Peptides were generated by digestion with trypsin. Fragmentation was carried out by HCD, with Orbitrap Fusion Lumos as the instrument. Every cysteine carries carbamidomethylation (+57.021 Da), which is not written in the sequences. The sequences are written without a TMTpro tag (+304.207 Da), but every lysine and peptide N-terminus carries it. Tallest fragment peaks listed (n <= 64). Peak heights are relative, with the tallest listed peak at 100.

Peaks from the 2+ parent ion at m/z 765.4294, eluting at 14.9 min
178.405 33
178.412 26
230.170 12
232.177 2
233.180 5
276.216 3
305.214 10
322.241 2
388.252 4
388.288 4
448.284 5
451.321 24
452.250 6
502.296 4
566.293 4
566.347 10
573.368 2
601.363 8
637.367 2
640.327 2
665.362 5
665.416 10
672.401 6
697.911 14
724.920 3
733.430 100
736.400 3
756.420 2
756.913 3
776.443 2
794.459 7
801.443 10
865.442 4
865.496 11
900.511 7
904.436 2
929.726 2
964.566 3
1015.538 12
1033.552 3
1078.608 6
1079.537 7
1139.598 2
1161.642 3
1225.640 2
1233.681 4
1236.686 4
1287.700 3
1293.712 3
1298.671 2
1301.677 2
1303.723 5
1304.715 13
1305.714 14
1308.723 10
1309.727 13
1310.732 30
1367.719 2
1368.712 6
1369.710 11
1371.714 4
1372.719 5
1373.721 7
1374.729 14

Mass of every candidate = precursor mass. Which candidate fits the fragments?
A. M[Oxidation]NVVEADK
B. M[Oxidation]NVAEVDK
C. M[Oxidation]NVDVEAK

Result: B, M[Oxidation]NVAEVDK.

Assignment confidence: 0.99
Assignments: prec-CH4SO++ 733.430, y(1) 451.321, b(7)-CH4SO 1015.538, y(5) 865.496, y(3) 665.416, tag ion 305.214, b(5)-CH4SO 801.443, y(2) 566.347, b(3)-CH4SO 601.363, y(4) 794.459, b(6)-CH4SO 900.511, b(7) 1079.537, y(7) 1078.608, b(1) 452.250, b(4)-CH4SO 672.401, b(3) 665.362, b(5) 865.442, b(2) 566.293, b(2)-CH4SO 502.296, y(6) 964.566, prec-NH3++ 756.913, b(4) 736.400, prec-H2O++ 756.420, a(3) 637.367, y(4)-H2O 776.443